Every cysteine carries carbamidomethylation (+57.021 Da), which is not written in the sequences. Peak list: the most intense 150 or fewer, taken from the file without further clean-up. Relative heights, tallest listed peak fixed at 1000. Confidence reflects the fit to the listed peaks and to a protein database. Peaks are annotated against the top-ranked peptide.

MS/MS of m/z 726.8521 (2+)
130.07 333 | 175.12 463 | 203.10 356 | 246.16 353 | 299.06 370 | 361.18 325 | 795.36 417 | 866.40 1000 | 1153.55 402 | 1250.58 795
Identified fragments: 175.12 y1, 203.10 b2, 361.18 y3, 795.36 y7, 866.40 y8, 1153.55 y11
Best match: TTPSTVAFTADGER (probable)
Theoretical neutral mass: 1451.6892 Da; Error: +0.3 ppm; Backbone bonds with an ion: 6 of 13; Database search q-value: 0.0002; Protein: Heat shock protein hsp-6 (hsp-6, P11141); Position in protein: 64-77; Observed mass: 1451.690 Da; Stretches of unproven order: S4-V6, F8-D11, G12-E13

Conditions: Sampled organism(s): Caenorhabditis elegans. Digestion: trypsin. Data were collected with HCD fragmentation on Q Exactive HF.